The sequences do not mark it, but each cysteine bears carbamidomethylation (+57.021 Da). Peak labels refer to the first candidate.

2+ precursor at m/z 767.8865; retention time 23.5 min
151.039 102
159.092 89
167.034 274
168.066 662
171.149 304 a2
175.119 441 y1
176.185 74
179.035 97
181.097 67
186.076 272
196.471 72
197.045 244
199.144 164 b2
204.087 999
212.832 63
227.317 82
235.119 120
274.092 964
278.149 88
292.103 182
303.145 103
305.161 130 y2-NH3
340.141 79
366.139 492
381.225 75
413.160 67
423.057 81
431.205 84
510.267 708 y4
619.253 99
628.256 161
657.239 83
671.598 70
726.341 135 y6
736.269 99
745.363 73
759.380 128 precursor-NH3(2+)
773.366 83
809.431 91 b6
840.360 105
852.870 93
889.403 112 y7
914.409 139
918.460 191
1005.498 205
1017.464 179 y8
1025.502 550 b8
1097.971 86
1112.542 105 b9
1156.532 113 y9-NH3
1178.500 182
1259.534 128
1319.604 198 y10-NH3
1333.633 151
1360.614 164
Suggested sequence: VVYRQYTDSTFR
How sure: confident, 99%
Mods: none
Explained intensity: 31%
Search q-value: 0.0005
Observed mass: 1533.758 Da
Residues whose order the peaks leave open: Y3-R4, T7-D8, T10-F11

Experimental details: Conditions of this sample: material: plasma. The protease used was trypsin. The spectra were recorded with HCD fragmentation.